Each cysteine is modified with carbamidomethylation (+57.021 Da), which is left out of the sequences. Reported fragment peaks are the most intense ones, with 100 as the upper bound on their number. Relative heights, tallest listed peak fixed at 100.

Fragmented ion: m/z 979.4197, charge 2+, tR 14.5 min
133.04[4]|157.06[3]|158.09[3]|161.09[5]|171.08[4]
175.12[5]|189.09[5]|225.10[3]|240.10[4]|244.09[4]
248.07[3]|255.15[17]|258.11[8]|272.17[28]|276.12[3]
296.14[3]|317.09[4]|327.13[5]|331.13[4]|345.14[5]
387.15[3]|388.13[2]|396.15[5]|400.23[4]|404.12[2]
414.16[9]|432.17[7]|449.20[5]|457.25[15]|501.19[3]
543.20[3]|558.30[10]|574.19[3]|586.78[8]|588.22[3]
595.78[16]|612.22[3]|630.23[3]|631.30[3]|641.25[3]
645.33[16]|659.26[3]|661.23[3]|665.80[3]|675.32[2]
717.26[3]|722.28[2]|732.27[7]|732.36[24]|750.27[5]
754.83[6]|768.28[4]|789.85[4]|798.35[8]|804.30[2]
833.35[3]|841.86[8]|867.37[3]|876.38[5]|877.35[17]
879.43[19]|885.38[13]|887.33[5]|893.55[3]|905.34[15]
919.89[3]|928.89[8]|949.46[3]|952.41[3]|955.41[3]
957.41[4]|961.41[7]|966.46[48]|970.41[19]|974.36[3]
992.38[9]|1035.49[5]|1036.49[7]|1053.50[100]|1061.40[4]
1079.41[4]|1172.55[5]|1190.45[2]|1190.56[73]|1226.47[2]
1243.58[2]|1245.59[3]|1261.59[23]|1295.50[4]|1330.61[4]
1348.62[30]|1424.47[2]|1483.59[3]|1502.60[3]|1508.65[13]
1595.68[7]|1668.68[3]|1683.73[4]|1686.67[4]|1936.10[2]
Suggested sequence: TSSSSCSAHSSFSSTGQPR
Est. probability: 99%
Calculated mass: 1956.8232 Da
Matched intensity: 82%
Cleavages seen: 18 of 18
Neutral mass: 1956.825 Da
Residues whose order the peaks leave open: none
Identified fragments: 1053.50 (y10); 1190.56 (y11); 966.46 (y9); 1348.62 (y13); 272.17 (y2); 732.36 (y7); 1261.59 (y12); 970.41 (parent-H2O^2+); 879.43 (y8); 255.15 (y2-NH3); 877.35 (a9); 645.33 (y6); 595.78 (y11^2+); 905.34 (b9); 457.25 (y4); 885.38 (y17^2+); 1508.65 (y14); 558.30 (y5); 992.38 (b10); 841.86 (y16^2+); 928.89 (y18^2+); 798.35 (y15^2+); 586.78 (y11-H2O^2+); 258.11 (b3-H2O); 1595.68 (y15); 432.17 (b5-H2O); 754.83 (y14^2+); 161.09 (a2); 1172.55 (y11-H2O); 345.14 (b4-H2O); 887.33 (b9-H2O); 175.12 (y1); 876.38 (y17-H2O^2+); 1035.49 (y10-H2O); 750.27 (b8-H2O); 189.09 (b2); 1061.40 (b11-H2O); 1686.67 (b17); 1295.50 (b13-H2O); 133.04 (C(cam) immonium); 1079.41 (b11); 768.28 (b8); 171.08 (b2-H2O); 1330.61 (y13-H2O); 400.23 (y3); 248.07 (internal-SC); 631.30 (y12^2+); 833.35 (y16-NH3^2+); 974.36 (b10-H2O); 276.12 (b3); 225.10 (internal-HS); 919.89 (y18-H2O^2+); 296.14 (internal-SAH); 665.80 (y13-H2O^2+); 158.09 (y1-NH3); 1226.47 (b12); 1243.58 (y12-H2O)

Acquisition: The sample derives from Homo sapiens. Protease used: trypsin. Dissociation method: HCD.